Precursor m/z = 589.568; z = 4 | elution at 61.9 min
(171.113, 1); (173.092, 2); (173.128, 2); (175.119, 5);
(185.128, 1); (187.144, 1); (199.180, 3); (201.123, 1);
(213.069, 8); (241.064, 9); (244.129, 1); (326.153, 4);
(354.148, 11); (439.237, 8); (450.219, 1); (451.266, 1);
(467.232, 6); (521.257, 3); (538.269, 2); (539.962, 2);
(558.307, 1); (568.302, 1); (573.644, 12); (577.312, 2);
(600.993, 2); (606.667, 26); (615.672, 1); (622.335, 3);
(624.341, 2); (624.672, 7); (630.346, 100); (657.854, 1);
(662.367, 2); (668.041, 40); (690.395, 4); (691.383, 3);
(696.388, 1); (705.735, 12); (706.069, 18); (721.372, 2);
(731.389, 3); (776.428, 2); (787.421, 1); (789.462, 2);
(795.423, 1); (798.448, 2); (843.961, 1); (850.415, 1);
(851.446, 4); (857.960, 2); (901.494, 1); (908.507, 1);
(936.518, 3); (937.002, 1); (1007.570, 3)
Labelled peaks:
internal AV 171.11
internal TA 173.09
internal VT-CO 173.13
y1 175.12
internal IA 185.13
internal VT 201.12
a2 213.07
b2 241.06
a3 326.15
b3 354.15
b8-NH3^2 439.24
y3 451.27
b4 467.23
b5 538.27
y13^3 539.96
y9^2 558.31
y14^3 573.64
y15^3 606.67
y10^2 622.34
y16^3 630.35
y11^2 657.85
y17^3 668.04
y18^3 705.74
y18^3 isotope 706.07
y12^2 731.39
y6 787.42
y14-NH3^2 851.45
Hits:
1. C[Pyro-carbamidomethyl]PIIAVTRFAQTARQAHLYR (prob. 0.75)
Neutral mass: 2354.243 Da

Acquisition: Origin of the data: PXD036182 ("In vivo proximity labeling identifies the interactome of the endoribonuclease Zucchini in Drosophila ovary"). Sample source (organism): Drosophila melanogaster. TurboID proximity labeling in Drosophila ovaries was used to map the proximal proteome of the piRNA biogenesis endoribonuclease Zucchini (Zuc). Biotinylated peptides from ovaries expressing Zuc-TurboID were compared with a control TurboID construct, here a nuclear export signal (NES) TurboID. The sample: material: ovary; genotype: transgenic Zucchini-TurboID; treatment: bait: Zucchini-TurboID; extract: streptavidin-enriched biotinylated peptides. Proteolysis was carried out with trypsin. Spectra were recorded on Orbitrap Eclipse using HCD fragmentation.